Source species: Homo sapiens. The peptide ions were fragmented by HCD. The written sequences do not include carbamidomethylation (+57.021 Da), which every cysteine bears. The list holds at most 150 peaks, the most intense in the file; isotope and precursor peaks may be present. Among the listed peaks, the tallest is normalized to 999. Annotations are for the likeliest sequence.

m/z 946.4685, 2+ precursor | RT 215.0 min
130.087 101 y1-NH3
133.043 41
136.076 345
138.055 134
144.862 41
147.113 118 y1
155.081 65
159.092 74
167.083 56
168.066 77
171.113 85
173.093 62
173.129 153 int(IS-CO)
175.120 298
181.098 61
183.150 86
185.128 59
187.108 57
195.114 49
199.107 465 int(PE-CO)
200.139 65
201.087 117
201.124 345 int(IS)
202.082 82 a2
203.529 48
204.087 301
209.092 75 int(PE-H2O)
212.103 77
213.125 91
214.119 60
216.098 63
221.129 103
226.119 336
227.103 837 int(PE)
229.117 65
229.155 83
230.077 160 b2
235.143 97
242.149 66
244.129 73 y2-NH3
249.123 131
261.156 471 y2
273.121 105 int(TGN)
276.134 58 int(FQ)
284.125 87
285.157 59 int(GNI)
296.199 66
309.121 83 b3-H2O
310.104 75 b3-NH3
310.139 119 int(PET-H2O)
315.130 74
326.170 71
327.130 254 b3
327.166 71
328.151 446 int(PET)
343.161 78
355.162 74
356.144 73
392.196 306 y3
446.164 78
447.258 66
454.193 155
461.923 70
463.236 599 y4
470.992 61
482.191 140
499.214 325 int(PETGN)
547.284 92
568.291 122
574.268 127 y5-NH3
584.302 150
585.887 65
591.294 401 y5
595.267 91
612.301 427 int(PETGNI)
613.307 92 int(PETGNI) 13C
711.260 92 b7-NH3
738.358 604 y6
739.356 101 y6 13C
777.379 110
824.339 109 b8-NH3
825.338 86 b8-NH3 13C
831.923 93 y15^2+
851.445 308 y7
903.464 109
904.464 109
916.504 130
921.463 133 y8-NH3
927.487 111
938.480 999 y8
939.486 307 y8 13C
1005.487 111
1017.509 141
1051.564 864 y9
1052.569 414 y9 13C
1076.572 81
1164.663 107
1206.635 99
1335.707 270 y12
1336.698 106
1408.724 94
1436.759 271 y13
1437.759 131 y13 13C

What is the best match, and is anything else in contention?
NDPETGNIISLFQAMNK
Conf.: confident
Competing matches: nothing close